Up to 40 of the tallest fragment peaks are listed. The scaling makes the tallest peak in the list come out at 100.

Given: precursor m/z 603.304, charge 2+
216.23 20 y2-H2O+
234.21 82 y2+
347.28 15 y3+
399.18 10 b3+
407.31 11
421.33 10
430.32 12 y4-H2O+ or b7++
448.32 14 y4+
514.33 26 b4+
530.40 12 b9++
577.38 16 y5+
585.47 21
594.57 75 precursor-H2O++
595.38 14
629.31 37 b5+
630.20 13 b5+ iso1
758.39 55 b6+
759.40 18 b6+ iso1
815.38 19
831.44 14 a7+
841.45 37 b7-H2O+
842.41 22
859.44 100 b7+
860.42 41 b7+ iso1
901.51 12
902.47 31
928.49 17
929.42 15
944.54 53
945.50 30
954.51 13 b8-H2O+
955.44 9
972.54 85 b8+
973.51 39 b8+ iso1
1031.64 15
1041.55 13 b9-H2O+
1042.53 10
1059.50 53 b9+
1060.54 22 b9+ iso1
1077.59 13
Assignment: RLEDDETLSK
Est. probability: 99%
Next best: -
Formula: C49H84N14O21
Calculated monoisotopic mass: 1204.5935 Da
Matched intensity: 73%
Bonds covered: 7 of 9
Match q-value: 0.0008
Neutral mass: 1204.593 Da

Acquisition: The sample: organism: enrichment culture (Acetobacterium wieringae and Comamonas sp.); material: cells; medium: H2/bicarbonate minimal medium; treatment: isoprene; time: 10 days. Enzyme: trypsin. Fragmentation by HCD; spectra measured on Orbitrap Fusion Lumos. Fragments were measured at unit resolution, so match them within 0.5 m/z.